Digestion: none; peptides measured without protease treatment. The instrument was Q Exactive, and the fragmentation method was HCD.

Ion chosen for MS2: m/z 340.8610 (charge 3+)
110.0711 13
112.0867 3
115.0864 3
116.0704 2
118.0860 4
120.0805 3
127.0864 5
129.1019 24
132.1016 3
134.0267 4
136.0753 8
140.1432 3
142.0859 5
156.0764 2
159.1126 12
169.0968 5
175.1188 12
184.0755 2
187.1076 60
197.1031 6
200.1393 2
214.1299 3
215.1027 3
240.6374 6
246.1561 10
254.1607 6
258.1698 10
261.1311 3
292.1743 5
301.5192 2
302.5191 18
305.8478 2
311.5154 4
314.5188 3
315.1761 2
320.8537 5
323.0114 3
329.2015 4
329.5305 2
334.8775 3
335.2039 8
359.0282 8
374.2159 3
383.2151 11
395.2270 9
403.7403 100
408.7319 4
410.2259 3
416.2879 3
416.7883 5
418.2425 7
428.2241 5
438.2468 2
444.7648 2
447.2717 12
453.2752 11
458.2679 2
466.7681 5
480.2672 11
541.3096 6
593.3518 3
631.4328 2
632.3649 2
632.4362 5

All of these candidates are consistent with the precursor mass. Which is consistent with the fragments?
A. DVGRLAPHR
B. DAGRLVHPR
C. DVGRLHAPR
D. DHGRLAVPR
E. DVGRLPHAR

Answer: E
Matched b and y ions by option: 9 for A, 2 for B, 9 for C, 2 for D and 11 for E.

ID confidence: near certain, 99%
Identified fragments: [(403.74, "y7++"), (187.11, "a2"), (302.52, "y8+++"), (110.07, "imm H"), (175.12, "y1"), (480.27, "y4"), (383.22, "y3"), (453.28, "y8++"), (246.16, "y2"), (395.23, "y7-NH3++"), (541.31, "b5"), (240.64, "y4++"), (428.22, "b4"), (112.09, "imm R-NH3"), (215.10, "b2"), (214.13, "internal-GR"), (593.35, "y5"), (444.76, "y8-NH3++")]